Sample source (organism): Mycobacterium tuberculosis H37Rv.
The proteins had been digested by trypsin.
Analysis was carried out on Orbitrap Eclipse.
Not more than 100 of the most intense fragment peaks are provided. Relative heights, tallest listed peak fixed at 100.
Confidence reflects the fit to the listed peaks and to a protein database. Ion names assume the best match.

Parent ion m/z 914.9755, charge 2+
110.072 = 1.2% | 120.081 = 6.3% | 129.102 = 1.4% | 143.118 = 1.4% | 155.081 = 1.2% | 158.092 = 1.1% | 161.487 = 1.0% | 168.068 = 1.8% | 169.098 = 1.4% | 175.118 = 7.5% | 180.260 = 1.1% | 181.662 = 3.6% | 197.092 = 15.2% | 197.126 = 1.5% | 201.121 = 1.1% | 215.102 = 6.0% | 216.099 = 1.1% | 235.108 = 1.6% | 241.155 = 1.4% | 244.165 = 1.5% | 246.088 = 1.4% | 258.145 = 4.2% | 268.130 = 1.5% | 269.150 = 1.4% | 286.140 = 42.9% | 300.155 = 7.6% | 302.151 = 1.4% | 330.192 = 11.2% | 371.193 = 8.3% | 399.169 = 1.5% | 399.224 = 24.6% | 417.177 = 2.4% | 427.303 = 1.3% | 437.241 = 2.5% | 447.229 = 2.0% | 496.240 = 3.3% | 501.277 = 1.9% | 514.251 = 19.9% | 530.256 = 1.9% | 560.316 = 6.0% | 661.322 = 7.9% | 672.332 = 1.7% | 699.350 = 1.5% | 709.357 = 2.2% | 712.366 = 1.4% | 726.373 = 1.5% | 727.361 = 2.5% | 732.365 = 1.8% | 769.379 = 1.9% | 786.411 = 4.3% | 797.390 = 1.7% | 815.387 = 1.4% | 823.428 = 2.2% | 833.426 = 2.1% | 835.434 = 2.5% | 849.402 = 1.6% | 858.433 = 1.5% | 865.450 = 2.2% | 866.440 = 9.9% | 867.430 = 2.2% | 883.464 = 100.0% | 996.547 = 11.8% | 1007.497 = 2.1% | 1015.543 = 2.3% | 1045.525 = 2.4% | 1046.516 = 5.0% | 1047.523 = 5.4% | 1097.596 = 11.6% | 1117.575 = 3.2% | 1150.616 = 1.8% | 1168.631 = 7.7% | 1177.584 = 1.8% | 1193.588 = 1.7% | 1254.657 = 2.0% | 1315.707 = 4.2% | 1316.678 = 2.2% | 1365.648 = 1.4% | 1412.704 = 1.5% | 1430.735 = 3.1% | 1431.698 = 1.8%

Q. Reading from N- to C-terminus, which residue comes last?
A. R = arginine.

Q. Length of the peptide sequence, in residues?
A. Length: 17 residues.

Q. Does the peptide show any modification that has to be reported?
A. Yes. Reportable: acetylation on the N-terminus.

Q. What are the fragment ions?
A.
175.118  y1 +R
447.229  y4 +NSA
560.316  y5 +I
786.411  y7 +PE
883.464  y8 +P
996.547  y9 +L
1097.596  y10 +T
1168.631  y11 +A
1315.707  y12 +F
1430.735  y13 +D
215.102  b2 +[Acetyl]-TA
286.140  b3 +A
399.224  b4 +L
514.251  b5 +D
661.322  b6 +F
158.092  y1-NH3
672.332  y6-NH3
769.379  y7-NH3
865.450  y8-H2O
866.440  y8-NH3
1150.616  y11-H2O
197.092  b2-H2O
268.130  b3-H2O
496.240  b5-H2O
815.387  b8-H2O
258.145  a3
300.155  int(ALD)
371.193  int(AALD)
437.241  int(LPPE)
120.081  immonium F

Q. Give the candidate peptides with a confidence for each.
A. [Acetyl]-TAALDFATLPPEINSAR
Conf.: confident, 99%

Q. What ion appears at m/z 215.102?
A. m/z 215.102 corresponds to b2, i.e. the first 2 residues (TA), charge 1+.

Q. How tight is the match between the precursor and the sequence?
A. The theoretical m/z is 914.9756, which gives an error of -0.1 ppm.

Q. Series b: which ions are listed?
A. b2, b3, b4, b5 and b6.